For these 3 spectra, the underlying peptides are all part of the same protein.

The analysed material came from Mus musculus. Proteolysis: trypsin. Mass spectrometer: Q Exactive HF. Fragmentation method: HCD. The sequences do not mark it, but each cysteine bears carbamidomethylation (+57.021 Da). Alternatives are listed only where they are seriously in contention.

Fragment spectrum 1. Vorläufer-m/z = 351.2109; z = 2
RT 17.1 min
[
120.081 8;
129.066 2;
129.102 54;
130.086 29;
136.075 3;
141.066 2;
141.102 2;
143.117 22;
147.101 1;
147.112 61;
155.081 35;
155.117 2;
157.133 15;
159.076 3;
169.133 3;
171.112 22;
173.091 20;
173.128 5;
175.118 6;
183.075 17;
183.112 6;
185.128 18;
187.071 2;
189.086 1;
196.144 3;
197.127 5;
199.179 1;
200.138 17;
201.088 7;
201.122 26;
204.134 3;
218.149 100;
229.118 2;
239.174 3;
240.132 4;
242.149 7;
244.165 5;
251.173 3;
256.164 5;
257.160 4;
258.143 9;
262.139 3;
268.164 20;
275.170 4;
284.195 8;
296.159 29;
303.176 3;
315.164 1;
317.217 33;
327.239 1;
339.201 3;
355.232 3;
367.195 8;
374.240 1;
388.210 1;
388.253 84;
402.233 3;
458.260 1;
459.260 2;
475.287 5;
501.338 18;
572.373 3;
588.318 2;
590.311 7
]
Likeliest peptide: EAIAVAK (very strong)
Interpreted peaks: y1-H2O (129.102); y1-NH3 (130.086); internal AV-CO (143.117); y1 (147.112); internal AI-CO (157.133); internal AV (171.112); a2 (173.091); b2-H2O (183.075); internal AI (185.128); y2-H2O (200.138); b2 (201.088); y2-NH3 (201.122); y2 (218.149); internal AVA (242.149); y5^2+ (251.173); internal AIA (256.164); internal IAV (284.195); b3-H2O (296.159); y3 (317.217); internal AIAV (355.232); b4-H2O (367.195); y4 (388.253); y5 (501.338); y6 (572.373)

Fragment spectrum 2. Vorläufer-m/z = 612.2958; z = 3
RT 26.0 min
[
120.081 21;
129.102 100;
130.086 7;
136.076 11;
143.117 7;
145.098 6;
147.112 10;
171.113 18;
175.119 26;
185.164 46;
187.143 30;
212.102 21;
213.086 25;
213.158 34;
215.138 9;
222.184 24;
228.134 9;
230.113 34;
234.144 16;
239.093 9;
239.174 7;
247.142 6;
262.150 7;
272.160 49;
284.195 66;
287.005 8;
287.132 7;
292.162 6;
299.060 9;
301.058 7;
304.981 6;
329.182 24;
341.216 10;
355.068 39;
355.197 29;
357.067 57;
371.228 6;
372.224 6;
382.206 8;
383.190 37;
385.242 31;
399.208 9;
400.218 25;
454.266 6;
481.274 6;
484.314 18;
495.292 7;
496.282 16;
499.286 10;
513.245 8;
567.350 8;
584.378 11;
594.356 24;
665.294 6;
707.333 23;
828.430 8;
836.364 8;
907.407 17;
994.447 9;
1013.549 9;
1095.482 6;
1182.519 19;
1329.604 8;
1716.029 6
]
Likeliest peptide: KYTLFSTSAEGHNHSR (very strong)
Interpreted peaks: immonium F (120.081); immonium Y (136.076); y1 (175.119); y2 (262.150); b2 (292.162); y3 (399.208); y4 (513.245); y12^2+ (665.294); y6 (707.333); y7 (836.364); y8 (907.407); y9 (994.447); y10 (1095.482); y11 (1182.519); y12 (1329.604)

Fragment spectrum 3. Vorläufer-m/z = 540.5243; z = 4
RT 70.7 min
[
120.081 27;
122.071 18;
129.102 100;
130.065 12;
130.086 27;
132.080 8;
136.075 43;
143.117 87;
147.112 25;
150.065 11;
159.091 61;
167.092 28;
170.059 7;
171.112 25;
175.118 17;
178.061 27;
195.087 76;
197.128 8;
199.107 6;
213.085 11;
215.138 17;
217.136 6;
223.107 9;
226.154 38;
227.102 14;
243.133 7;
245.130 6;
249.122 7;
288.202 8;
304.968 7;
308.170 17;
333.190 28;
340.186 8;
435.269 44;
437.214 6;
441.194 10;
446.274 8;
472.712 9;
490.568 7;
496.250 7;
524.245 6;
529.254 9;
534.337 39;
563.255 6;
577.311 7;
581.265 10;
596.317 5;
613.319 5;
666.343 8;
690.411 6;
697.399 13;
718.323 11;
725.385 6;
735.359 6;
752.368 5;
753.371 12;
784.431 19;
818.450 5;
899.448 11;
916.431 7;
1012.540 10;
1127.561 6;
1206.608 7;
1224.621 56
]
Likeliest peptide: GHLESGHPELFHQLMLWK (very strong)
Interpreted peaks: immonium F (120.081); y1-H2O (129.102); y1-NH3 (130.086); y1 (147.112); immonium W (159.091); a2 (167.092); b2 (195.087); b3 (308.170); y2 (333.190); internal PEL (340.186); b4 (437.214); y3 (446.274); b9^2+ (472.712); b13^3+ (490.568); a5 (496.250); b5 (524.245); b10^2+ (529.254); b6-H2O (563.255); y4 (577.311); b6 (581.265); b7 (718.323); internal PELFHQ (752.368); y6 (818.450)
Looks chimeric with: AVPKPDLDSYVFLR, charge 3, m/z 540.63; its peaks: b2 (171.112); y1 (175.118); y2 (288.202); y3 (435.269); y4 (534.337); y5 (697.399); y6 (784.431); y8 (1012.540); y9 (1127.561); y10 (1224.621)

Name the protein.
Gem-associated protein 5 (Gemin5, Q8BX17).